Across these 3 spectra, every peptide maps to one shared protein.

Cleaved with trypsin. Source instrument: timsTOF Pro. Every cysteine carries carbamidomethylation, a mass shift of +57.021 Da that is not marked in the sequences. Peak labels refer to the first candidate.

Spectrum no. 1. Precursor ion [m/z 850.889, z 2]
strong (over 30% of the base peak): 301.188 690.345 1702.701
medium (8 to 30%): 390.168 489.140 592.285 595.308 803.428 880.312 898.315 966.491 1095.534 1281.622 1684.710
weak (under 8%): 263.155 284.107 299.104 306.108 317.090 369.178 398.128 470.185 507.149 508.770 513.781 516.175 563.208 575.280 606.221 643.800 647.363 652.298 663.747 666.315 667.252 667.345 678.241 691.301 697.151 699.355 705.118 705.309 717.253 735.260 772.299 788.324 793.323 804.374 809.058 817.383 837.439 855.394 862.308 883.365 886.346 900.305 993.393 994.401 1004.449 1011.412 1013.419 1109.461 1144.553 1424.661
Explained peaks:
  301.19 y3 +PGK
  690.35 y6 +PYE
  803.43 y7 +I
  966.49 y8 +Y
  1095.53 y9 +E
  507.15 b5
  606.22 b6 +V
  735.26 b7 +E
  1011.41 b9 +YI
  575.28 y5-H2O
  489.14 b5-H2O
  717.25 b7-H2O
  880.31 b8-H2O
  993.39 b9-H2O
  390.17 int PYE
  994.40 b9-H2O M+1
Ranking:
#1 DGSCSVEYIPYEPGK (0.90)

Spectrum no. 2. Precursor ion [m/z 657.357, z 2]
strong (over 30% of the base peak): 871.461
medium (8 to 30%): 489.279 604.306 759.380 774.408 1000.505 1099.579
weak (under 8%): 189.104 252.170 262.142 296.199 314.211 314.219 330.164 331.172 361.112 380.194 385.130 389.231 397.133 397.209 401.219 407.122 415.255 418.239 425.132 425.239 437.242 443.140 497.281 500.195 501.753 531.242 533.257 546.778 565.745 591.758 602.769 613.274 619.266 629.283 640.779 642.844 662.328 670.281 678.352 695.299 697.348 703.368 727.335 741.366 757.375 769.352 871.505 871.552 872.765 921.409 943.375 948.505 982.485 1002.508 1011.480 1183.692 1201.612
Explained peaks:
  418.24 y4
  489.28 y5 +A
  604.31 y6 +D
  703.37 y7 +V
  774.41 y8 +A
  871.46 y9 +P
  1000.51 y10 +E
  1099.58 y11 +V
  314.21 b3 +LTV
  401.22 y4-NH3
  757.38 y8-NH3
  982.49 y10-H2O
  296.20 b3-H2O
  425.24 b4-H2O
  330.16 int TVE
  397.21 int VEPA
Ranking:
#1 LTVEPAVDASGVR (0.99)

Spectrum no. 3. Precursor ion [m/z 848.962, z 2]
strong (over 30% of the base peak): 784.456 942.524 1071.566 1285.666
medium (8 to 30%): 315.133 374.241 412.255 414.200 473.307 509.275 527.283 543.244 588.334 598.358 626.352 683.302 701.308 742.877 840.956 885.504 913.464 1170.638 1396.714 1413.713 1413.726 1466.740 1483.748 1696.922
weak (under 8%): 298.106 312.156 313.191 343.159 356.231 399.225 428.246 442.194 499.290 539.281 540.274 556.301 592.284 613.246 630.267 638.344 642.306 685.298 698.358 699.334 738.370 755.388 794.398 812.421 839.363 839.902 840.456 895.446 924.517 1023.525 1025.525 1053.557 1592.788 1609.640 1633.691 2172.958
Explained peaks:
  374.24 y3 +QVK
  473.31 y4 +V
  588.33 y5 +D
  784.46 y7 +PV
  885.50 y8 +T
  942.52 y9 +G
  1071.57 y10 +E
  1170.64 y11 +V
  1285.67 y12 +D
  1413.73 y13 +Q
  742.88 y14++ +A
  412.26 b4
  527.28 b5 +D
  626.35 b6 +V
  755.39 b7 +E
  812.42 b8 +G
  913.46 b9 +T
  356.23 y3-H2O
  924.52 y9-H2O
  1053.56 y10-H2O
  698.36 y13-H2O++
  1466.74 y14-H2O
  509.28 b5-H2O
  738.37 b7-NH3
  794.40 b8-H2O
  895.45 b9-H2O
  499.29 a5
  598.36 a6
  840.46 p-NH3++
  1696.92 p
  312.16 int PVD
  343.16 int QDV
  414.20 int VAQD
  539.28 int PVDVQ
  840.96 p-NH3++ M+1
Ranking:
#1 IVAQDVEGTPVDVQVK (0.99)

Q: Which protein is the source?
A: Filamin A (flna, A0A8C9Z0G5, Sander lucioperca).